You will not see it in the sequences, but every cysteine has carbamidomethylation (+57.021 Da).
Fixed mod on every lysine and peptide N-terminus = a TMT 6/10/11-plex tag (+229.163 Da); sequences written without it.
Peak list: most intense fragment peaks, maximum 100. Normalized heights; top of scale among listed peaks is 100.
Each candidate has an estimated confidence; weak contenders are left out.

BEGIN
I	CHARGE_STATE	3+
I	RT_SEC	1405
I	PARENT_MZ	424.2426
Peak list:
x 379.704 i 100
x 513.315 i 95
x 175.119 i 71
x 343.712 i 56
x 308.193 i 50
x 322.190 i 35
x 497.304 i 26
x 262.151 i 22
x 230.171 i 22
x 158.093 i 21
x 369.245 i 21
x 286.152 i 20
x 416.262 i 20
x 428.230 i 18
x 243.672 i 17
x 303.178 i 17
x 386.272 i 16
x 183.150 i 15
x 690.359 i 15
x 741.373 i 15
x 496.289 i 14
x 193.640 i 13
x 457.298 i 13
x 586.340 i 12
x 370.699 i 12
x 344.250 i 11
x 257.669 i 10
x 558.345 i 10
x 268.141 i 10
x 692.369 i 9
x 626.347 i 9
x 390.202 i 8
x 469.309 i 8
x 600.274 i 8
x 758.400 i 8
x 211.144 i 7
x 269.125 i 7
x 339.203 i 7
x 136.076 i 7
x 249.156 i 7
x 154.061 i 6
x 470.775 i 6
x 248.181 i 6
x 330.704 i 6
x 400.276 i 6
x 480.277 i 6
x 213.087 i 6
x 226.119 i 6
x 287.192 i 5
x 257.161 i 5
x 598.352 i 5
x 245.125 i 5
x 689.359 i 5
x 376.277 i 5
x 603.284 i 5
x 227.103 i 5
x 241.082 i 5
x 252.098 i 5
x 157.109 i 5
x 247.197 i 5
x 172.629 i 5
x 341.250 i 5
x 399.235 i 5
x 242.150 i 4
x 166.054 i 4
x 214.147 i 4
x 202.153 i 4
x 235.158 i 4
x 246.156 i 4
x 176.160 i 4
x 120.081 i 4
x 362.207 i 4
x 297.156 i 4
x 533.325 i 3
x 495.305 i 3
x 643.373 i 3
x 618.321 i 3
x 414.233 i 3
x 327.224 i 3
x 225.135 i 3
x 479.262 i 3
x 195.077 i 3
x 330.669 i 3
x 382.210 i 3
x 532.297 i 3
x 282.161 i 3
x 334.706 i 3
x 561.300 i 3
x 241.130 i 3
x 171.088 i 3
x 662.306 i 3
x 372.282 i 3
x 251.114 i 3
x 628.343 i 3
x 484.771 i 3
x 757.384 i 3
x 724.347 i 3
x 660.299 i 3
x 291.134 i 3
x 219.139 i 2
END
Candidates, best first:
* RQEDPLQR - 0.99
Mods: only the fixed ones; Mass error: +5.3 ppm; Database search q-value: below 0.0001; Protein match: SRC kinase signaling inhibitor 1 (Srcin1, Q9QWI6); Residues: 770-777; Species: Mus musculus; Residues the ladder does not order: none
Peaks accounted for:
mz,ion
379.704,b4(2+)
513.315,y4
175.119,y1
322.190,b3(2+)
497.304,b2-NH3
230.171,whole tag
158.093,y1-NH3
286.152,y2-NH3
416.262,y3
428.230,b5(2+)
303.178,y2
386.272,b1
183.150,int PL-CO
741.373,b4-NH3
496.289,y4-NH3
193.640,b1(2+)
370.699,b4-H2O(2+)
257.669,b2(2+)
626.347,b3-NH3
758.400,b4
211.144,int PL
339.203,int PLQ
249.156,b2-NH3(2+)
213.087,int DP
257.161,y4(2+)
157.109,y1-H2O
399.235,y3-NH3
242.150,int LQ
495.305,y4-H2O
643.373,b3
628.343,y5
484.771,b6(2+)
757.384,y6

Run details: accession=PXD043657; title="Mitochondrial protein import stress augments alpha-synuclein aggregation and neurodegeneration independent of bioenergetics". Source species: Mus musculus. Conditions of this sample: material: spinal cord, Triton X-100 insoluble fraction; extract: 0.5% Triton X-100 insoluble fraction. Proteolysis: trypsin. Mass spectrometer: Orbitrap Fusion Lumos.